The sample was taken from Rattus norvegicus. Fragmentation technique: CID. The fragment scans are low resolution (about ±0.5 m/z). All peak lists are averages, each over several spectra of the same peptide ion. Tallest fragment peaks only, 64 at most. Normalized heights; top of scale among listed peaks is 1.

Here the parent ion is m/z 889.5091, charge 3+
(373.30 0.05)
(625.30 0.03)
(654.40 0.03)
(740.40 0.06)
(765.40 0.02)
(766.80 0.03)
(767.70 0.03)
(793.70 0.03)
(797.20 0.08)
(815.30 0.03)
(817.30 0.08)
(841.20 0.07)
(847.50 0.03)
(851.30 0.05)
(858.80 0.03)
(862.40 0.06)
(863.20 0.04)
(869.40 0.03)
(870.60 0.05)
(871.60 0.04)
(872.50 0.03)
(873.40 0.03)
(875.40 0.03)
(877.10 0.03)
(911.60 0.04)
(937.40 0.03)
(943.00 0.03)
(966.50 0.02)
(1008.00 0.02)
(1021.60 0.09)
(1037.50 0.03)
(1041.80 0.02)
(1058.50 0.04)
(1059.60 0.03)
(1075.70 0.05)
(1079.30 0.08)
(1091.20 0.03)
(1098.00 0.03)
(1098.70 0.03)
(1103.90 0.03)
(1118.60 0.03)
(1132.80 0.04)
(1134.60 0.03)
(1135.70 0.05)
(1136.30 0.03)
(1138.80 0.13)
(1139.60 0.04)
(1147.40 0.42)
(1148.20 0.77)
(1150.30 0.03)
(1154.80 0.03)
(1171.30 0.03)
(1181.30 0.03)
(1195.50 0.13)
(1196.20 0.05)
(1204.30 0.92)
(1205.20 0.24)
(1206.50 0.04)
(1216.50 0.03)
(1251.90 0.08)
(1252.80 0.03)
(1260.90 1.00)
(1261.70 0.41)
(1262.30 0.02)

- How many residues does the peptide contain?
  Its length is 26 residues.

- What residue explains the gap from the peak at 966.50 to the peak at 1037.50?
  The spacing of 71.00 matches alanine (A), whose residue mass is 71.04.

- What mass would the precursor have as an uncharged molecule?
  2665.505 Da, from (m/z − 1.00728) × 3.

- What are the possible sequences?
    LVLAIDPLLDAAPVDIAALQHGSLLQ, probability 0.99

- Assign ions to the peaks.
  y3 = 373.30, b6 = 625.30, y6 = 654.40, y9 = 966.50, y20++ = 1021.60, y10 = 1037.50, b21++ = 1075.70, y21++ = 1079.30, b11 = 1134.60, y22++ = 1135.70, b23-H2O++ = 1138.80, b23++ = 1147.40, y23++ = 1171.30, b24-H2O++ = 1195.50, b24++ = 1204.30, b25++ = 1260.90